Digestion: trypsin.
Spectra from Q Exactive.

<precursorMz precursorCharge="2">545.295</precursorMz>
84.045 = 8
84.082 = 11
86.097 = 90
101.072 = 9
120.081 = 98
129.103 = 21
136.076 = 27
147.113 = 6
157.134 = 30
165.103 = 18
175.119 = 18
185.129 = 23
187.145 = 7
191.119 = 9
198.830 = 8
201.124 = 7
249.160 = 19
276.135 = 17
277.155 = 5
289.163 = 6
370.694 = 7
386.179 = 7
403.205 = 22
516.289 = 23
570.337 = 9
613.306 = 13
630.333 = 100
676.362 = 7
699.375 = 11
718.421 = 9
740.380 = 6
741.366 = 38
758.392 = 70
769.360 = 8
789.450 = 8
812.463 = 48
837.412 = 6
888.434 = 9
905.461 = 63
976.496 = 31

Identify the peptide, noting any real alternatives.
LAFQNLNNR
Match confidence: firm

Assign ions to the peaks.
immonium Q-NH3 (84.045); immonium L/I (86.097); immonium Q (101.072); immonium F (120.081); a2 (157.134); y1 (175.119); b2 (185.129); internal FQ (276.135); y2 (289.163); y3-NH3 (386.179); y3 (403.205); y4 (516.289); y5-NH3 (613.306); y5 (630.333); y6-NH3 (741.366); y6 (758.392); y7-NH3 (888.434); y7 (905.461); y8 (976.496)

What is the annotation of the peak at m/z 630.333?
The peak at m/z 630.333 comes from y5, that is, the last 5 residues (NLNNR), charge 1+.

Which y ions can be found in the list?
y1, y2, y3, y4, y5, y6, y7 and y8.

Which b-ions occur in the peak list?
b2.